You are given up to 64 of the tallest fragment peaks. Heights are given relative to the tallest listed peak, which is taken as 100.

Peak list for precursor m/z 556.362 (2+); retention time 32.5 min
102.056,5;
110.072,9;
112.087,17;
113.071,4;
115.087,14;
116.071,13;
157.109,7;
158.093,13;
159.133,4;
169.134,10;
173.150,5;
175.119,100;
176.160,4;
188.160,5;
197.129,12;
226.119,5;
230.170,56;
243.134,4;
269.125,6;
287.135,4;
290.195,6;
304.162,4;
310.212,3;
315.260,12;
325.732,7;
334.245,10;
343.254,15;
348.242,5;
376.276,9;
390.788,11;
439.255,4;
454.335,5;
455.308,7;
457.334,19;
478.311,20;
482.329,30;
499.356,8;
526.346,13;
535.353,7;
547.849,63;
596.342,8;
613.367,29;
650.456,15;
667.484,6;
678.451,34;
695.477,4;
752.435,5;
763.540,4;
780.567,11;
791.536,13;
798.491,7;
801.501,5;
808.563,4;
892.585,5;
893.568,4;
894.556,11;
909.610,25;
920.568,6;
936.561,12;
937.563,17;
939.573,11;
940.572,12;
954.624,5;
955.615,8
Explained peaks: 175.119 y1 | 304.162 y2 | 613.367 y5 | 343.254 b1 | 499.356 b2 | 695.477 b4 | 348.242 b4++ | 808.563 b5 | 157.109 y1-H2O | 158.093 y1-NH3 | 287.135 y2-NH3 | 596.342 y5-NH3 | 752.435 y6-NH3 | 482.329 b2-NH3 | 678.451 b4-NH3 | 791.536 b5-NH3 | 315.260 a1 | 667.484 a4 | 780.567 a5 | 547.849 p-NH3++ | 169.134 int. PV-CO | 197.129 int. PV | 243.134 int. IE | 310.212 int. PVI | 439.255 int. PVIE | 102.056 immonium E | 112.087 immonium R-NH3 | 230.170 whole tag
Interpretation: (+229.16)-IRPVIER
Confidence in the match: 0.95
Alternatives: none in contention
Modifications: a TMT 6/10/11-plex tag on the N-terminus | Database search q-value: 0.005 | Source protein: NAD(P)H oxidoreductase RTN4IP1, mitochondrial (Rtn4ip1, Q924D0) | Measured neutral mass: 1110.709 Da | Stretches of unproven order: P3-V4

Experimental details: Sample species: Mus musculus. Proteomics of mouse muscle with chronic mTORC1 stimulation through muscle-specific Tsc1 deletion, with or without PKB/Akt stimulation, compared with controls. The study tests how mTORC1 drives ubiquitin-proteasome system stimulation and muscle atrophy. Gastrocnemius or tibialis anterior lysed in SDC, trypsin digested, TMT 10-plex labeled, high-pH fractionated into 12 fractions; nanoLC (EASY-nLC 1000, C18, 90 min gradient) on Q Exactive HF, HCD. Sample details: material: skeletal muscle. The protease here was trypsin. Instrument = Q Exactive HF.